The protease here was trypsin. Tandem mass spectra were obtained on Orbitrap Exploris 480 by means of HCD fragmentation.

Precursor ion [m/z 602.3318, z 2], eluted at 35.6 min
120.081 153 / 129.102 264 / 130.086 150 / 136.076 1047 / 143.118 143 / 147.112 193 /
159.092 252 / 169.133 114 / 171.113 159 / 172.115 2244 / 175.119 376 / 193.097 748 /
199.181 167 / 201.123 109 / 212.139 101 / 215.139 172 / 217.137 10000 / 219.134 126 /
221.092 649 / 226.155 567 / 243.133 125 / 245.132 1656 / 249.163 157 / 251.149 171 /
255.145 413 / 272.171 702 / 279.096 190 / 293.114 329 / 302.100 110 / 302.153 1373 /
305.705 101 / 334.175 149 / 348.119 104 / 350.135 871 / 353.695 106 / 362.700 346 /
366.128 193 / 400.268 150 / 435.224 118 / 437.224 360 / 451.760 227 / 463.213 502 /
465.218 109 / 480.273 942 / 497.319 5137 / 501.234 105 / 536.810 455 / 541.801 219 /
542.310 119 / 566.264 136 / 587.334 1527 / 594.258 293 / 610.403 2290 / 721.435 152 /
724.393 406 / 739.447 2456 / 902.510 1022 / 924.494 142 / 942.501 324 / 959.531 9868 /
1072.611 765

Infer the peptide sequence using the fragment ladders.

A neutral mass of 1202.649 Da follows from the precursor at m/z 602.3318 with charge 2+.

y ladder (C-terminus first), start = water + proton (19.018):
y1 175.119: +156.101 = R
y2 272.171: +97.052 = P
y3 400.268: +128.097 = K
y4 497.319: +97.051 = P
y5 610.403: +113.084 = L/I
y6 739.447: +129.044 = E
y7 902.510: +163.063 = Y
y8 959.531: +57.021 = G
y9 1072.611: +113.080 = L/I
Gap between the last y ion and the whole peptide (MH+): 131.05 = M

b ions in order from the N-terminus, measured from a proton (1.007):
b2 245.132: +244.125 = a gap that may be F + P, or L/I + M (this step gives no order)
b3 302.153: +57.021 = G
b4 465.218: +163.065 = Y
b5 594.258: +129.040 = E

We match the spectrum to MIGYEIPKPR, calculated mass 1202.648 Da. Note that the steps do not separate L from I.

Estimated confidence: 99%
Ion assignments: 175.119 = y1 +R, 272.171 = y2 +P, 400.268 = y3 +K, 497.319 = y4 +P, 610.403 = y5 +I, 305.705 = y5(2+), 739.447 = y6 +E, 902.510 = y7 +Y, 451.760 = y7(2+), 959.531 = y8 +G, 480.273 = y8(2+), 1072.611 = y9 +I, 536.810 = y9(2+), 245.132 = b2 +MI, 302.153 = b3 +G, 465.218 = b4 +Y, 594.258 = b5 +E, 255.145 = y2-17, 721.435 = y6-18, 942.501 = y8-17, 217.137 = a2, 437.224 = a4, 566.264 = a5, 143.118 = internal IG-28, 171.113 = internal IG, 193.097 = internal GY-28, 215.139 = internal EI-28, 221.092 = internal GY, 226.155 = internal PK, 243.133 = internal EI, 293.114 = internal YE, 334.175 = internal IGY, 350.135 = internal GYE, 136.076 = imm(Y)